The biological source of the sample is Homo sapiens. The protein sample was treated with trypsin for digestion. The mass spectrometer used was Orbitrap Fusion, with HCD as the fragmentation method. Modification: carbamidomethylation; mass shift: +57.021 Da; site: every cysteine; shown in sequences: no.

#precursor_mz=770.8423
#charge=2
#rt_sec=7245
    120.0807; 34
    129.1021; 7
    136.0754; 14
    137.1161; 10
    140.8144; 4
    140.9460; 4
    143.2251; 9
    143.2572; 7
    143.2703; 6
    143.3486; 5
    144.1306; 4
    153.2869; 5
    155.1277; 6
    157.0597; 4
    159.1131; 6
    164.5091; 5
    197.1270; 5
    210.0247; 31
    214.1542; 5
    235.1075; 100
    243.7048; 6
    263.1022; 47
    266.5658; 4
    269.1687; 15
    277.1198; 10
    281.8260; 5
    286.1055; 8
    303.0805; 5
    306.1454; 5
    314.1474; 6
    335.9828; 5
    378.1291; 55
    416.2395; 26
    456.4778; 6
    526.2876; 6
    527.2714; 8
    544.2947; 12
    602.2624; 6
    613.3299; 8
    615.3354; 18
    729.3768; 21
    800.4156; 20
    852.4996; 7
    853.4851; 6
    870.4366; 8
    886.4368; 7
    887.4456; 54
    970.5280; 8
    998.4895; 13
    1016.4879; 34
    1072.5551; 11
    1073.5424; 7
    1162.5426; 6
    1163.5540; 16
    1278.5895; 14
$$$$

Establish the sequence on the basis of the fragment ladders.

At charge 2+, a precursor m/z of 770.8423 gives a neutral mass of 1539.670 Da.

The y series goes from the C-terminus, and its starting value is water plus a proton (19.018):
y1 155.1277: +136.1099 = K(+8.01)
y2 269.1687: +114.0410 = N
y3 416.2395: +147.0708 = F
y4 544.2947: +128.0552 = Q
y5 615.3354: +71.0407 = A
y6 729.3768: +114.0414 = N
y7 800.4156: +71.0388 = A
y8 887.4456: +87.0300 = S
y9 1016.4879: +129.0423 = E
y10 1163.5540: +147.0661 = F
y11 1278.5895: +115.0355 = D
MH+ minus the last y ion: 262.09 = possibly D + F, or M + M (order not shown)

b ions: N-terminus first, starting mass one proton (1.007):
b2 263.1022: +262.0949 = possibly D + F, or M + M (order not shown)
b3 378.1291: +115.0269 = D

Sequence with mass gaps: [262.0949]DFESANAQFNK(+8).

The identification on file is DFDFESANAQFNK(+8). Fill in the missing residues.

262.0949: DF, 262.095 by calculation
The peptide's calculated mass is 1539.672 Da.

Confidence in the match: secure, 99%
Peak identities: 155.13 [y1 +K(+8)]; 269.17 [y2 +N]; 416.24 [y3 +F]; 544.29 [y4 +Q]; 615.34 [y5 +A]; 729.38 [y6 +N]; 800.42 [y7 +A]; 887.45 [y8 +S]; 1016.49 [y9 +E]; 1163.55 [y10 +F]; 1278.59 [y11 +D]; 263.10 [b2 +DF]; 378.13 [b3 +D]; 137.12 [y1-H2O]; 526.29 [y4-H2O]; 527.27 [y4-NH3]; 998.49 [y9-H2O]; 235.11 [a2]; 277.12 [int FE]; 314.15 [int NAQ]; 120.08 [immonium F]